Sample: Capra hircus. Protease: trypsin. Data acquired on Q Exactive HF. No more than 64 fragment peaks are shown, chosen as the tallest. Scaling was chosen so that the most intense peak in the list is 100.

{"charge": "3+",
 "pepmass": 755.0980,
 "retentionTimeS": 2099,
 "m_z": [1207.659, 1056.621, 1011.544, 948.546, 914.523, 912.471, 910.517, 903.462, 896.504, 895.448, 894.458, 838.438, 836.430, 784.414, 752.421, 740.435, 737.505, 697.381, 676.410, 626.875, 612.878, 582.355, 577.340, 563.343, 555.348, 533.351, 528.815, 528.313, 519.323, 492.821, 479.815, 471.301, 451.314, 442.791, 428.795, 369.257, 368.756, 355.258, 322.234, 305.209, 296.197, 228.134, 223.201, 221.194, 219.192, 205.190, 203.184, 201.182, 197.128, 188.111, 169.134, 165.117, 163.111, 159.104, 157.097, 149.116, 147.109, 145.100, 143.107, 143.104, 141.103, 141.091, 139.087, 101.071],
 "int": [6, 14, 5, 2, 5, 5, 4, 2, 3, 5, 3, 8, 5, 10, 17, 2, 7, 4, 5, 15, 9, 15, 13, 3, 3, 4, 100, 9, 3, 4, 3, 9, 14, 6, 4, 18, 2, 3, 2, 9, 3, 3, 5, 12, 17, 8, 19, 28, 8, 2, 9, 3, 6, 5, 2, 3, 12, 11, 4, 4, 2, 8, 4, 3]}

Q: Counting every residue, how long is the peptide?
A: Its length is 12 residues.

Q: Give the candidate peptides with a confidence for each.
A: {"[iTRAQ8plex]-K[iTRAQ8plex]FGDPVVQSDMK[iTRAQ8plex]": 0.99}

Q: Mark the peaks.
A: 101.071 [Imm-Q], 169.134 [internal PV-CO], 197.128 [internal PV], 228.134 [internal VQ], 296.197 [internal PVV], 305.209 [intact tag], 369.257 [b1^2], 442.791 [b2^2], 451.314 [y1], 471.301 [b3^2], 528.815 [b4^2], 577.340 [b5^2], 582.355 [y2], 626.875 [b6^2], 676.410 [b7^2], 697.381 [y3], 737.505 [b1], 740.435 [b8^2], 784.414 [y4], 894.458 [y5-H2O], 895.448 [y5-NH3], 912.471 [y5], 1011.544 [y6], 1056.621 [b4], 1207.659 [y8]